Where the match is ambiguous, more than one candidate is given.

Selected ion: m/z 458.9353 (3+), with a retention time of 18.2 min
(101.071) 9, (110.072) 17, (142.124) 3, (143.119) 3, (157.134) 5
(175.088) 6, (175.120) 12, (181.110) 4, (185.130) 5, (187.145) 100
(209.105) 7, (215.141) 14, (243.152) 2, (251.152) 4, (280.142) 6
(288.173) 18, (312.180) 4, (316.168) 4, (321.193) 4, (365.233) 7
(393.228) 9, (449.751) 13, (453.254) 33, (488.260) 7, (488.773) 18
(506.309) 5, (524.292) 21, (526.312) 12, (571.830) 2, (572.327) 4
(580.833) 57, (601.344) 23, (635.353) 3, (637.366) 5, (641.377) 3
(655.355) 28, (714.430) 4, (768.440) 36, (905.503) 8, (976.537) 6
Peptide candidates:
#1 TILAAHLETIHR (prob. 0.99)
Calculated monoisotopic mass: 1373.7779 Da; Explained intensity: 77%; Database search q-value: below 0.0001; Source protein: Two-component system response regulator (C3Y92_15415, A0A4P6HS41); Neutral mass: 1373.784 Da; Order not fixed by the main ion series: T1-I2, T9-I10
Peak annotations: y1 = 175.120, y2 = 312.180, y4 = 526.312, y5 = 655.355, y6 = 768.440, y7 = 905.503, y7++ = 453.254, y8 = 976.537, y8++ = 488.773, y9++ = 524.292, y10++ = 580.833, b2 = 215.141, y10-H2O++ = 571.830, a2 = 187.145, LA-CO internal = 157.134, AH-CO internal = 181.110, LA internal = 185.130, AH internal = 209.105, HL internal = 251.152, AAH internal = 280.142, LAAH internal = 393.228, H immonium = 110.072

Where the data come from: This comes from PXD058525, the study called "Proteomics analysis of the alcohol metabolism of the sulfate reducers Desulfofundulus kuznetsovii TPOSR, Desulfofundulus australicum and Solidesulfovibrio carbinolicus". Sample conditions: material: cells; genotype: wild type; treatment: electron donor: ethanol; dose: 20 mM; medium: sulfate basal medium with cobalt and vitamin B12; time: mid-exponential phase. Digested with trypsin. These are HCD spectra acquired on Orbitrap Exploris 480.